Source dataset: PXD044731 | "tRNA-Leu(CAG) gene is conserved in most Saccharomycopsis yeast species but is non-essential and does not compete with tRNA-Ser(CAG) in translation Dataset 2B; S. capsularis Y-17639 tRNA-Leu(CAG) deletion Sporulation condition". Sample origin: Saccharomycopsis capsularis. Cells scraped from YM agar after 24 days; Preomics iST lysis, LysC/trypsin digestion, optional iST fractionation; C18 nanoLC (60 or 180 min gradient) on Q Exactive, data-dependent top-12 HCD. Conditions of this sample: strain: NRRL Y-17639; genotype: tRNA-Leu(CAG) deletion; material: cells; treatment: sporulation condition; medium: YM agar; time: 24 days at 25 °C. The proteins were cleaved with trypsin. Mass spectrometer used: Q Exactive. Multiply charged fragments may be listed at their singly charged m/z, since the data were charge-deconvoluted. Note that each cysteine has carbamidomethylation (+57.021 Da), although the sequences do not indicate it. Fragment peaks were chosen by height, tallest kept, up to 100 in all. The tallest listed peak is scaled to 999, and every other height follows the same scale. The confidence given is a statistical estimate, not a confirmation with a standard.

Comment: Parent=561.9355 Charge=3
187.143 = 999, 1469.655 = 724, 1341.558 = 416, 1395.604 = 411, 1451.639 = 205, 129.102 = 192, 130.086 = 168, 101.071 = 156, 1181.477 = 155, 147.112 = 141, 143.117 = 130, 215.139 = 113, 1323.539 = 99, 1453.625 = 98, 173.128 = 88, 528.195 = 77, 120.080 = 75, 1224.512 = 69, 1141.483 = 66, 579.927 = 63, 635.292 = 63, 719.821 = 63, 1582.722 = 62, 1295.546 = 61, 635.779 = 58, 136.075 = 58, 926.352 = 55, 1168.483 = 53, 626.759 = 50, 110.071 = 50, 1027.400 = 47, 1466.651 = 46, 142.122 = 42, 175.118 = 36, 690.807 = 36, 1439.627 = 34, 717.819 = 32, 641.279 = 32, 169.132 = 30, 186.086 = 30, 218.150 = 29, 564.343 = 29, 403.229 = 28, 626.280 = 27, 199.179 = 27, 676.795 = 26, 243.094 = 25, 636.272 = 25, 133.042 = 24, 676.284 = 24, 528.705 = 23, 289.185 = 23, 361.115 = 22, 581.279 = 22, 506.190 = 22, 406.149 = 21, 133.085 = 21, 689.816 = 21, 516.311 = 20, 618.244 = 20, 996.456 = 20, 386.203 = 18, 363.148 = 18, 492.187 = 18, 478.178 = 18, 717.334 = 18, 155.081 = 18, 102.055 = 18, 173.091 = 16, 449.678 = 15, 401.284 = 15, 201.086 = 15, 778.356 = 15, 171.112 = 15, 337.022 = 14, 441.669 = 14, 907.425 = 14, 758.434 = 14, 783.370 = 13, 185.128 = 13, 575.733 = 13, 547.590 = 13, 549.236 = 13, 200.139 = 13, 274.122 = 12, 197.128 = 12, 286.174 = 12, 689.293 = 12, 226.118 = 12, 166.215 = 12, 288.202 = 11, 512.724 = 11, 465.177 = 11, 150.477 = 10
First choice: TIAECLAEELINAAK and a calcium ion in place of two protons (+37.947 Da), position not fixed by the fragments
Est. probability: 0.90
Ions assigned: 187.143 a2 | 1469.655 y13 | 1395.604 b12 | 1451.639 y13-H2O | 129.102 y1-H2O | 130.086 y1-NH3 | 147.112 y1 | 215.139 b2 | 635.292 y11(2+) | 1582.722 y14 | 926.352 b8 | 1168.483 b10 | 1466.651 b13 | 690.807 y12-H2O(2+) | 186.086 internal NA | 218.150 y2 | 403.229 y4 | 626.280 y11-H2O(2+) | 133.042 imm(C(cam)) | 289.185 y3 | 361.115 internal AEC | 516.311 y5 | 996.456 y9 | 386.203 y4-NH3 | 102.055 imm(E) | 173.091 internal AE-CO | 201.086 internal AE | 907.425 y8-H2O | 758.434 y7 | 783.370 y14-NH3(2+) | 185.128 internal IA | 200.139 y2-H2O | 274.122 internal CL | 197.128 b2-H2O | 286.174 b3